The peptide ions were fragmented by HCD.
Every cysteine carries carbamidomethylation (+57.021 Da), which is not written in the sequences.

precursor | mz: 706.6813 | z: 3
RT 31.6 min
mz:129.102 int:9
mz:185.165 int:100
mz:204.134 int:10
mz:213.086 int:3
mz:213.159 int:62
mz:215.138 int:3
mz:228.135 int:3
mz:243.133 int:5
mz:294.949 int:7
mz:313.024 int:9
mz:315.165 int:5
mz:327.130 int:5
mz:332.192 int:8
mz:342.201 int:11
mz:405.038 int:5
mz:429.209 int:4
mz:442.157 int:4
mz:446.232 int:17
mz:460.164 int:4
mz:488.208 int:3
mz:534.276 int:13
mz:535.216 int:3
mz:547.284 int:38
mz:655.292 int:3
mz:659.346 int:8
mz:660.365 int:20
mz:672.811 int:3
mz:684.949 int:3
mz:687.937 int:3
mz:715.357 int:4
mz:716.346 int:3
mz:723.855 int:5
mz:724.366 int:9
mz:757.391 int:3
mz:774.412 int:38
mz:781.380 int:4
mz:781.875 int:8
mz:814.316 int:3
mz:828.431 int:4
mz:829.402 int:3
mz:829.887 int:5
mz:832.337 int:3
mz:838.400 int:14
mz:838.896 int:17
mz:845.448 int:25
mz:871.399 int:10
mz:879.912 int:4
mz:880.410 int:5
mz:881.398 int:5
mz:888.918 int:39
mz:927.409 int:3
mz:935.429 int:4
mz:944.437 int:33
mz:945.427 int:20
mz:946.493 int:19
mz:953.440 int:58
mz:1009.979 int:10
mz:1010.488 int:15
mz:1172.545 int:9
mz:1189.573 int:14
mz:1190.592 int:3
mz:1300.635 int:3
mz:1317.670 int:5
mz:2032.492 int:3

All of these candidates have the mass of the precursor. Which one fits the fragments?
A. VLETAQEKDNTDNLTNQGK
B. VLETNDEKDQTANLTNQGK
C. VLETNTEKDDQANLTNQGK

Candidate B.

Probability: 0.99
Peak assignments:
129.102 → y1-H2O
185.165 → a2
204.134 → y2
213.159 → b2
215.138 → internal-LT
228.135 → internal-NL
243.133 → internal-LE
315.165 → y3-NH3
332.192 → y3
342.201 → b3
429.209 → y4-NH3
446.232 → y4
460.164 → internal-ETND
547.284 → y5
655.292 → b6-NH3
659.346 → y12 2+
660.365 → y6
672.811 → b12 2+
715.357 → y13-NH3 2+
723.855 → y13 2+
757.391 → y7-NH3
774.412 → y7
781.380 → y14 2+
828.431 → y8-NH3
829.402 → y15-H2O 2+
829.887 → y15-NH3 2+
838.400 → y15 2+
838.896 → y15 2+ isotope
845.448 → y8
879.912 → y16-H2O 2+
880.410 → y16-NH3 2+
888.918 → y16 2+
944.437 → y17-H2O 2+
946.493 → y9
953.440 → y17 2+
1009.979 → y18 2+
1010.488 → y18 2+ isotope
1172.545 → b10
1189.573 → y11
1300.635 → y12-NH3
1317.670 → y12